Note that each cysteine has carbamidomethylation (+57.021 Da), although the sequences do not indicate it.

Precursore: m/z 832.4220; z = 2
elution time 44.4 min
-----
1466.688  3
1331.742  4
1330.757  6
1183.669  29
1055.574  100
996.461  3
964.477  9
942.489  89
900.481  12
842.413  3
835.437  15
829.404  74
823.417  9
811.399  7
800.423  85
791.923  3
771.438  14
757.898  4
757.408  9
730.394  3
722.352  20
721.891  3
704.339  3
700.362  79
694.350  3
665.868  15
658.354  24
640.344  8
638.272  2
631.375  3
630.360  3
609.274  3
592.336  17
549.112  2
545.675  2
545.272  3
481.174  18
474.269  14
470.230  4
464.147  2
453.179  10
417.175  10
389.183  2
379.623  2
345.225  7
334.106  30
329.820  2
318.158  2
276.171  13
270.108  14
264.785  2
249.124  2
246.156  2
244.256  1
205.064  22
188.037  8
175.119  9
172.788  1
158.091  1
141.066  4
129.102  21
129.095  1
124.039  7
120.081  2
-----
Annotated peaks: y1+ +R at 175.119, y2+ +A at 246.156, y3+ +V at 345.225, y4+ +E at 474.269, y6+ +PE at 700.362, y7+ +E at 829.404, y8+ +I at 942.489, y9+ +L at 1055.574, y10+ +K at 1183.669, y10++ at 592.336, y11++ +F at 665.868, y12++ +E at 730.394, b2+ +GM[Oxidation] at 205.064, b3+ +E at 334.106, b4+ +F at 481.174, b5+ +K at 609.274, b6+ +L at 722.352, b7+ +I at 835.437, b8+ +E at 964.477, y1-NH3+ at 158.091, y7-H2O+ at 811.399, b2-CH4SO+ at 141.066, b3-CH4SO+ at 270.108, b4-CH4SO+ at 417.175, b5-CH4SO+ at 545.272, b6-CH4SO+ at 658.354, b6-H2O+ at 704.339, b7-CH4SO+ at 771.438, b8-CH4SO+ at 900.481, a4+ at 453.179, precursor-CH4SO++ at 800.423, precursor-H2O++ at 823.417, FK internal at 276.171, imm F at 120.081
Best candidate: GM[Oxidation]EFKLIEPEEVAR (99%)
Calculated mass: 1662.8287 Da; Precursor neutral mass: 1662.829 Da; Order not shown by the fragments: G1-M2, P9-E10

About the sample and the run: The sample was obtained from Homo sapiens. Digestion was done with trypsin. Ions fragmented via HCD.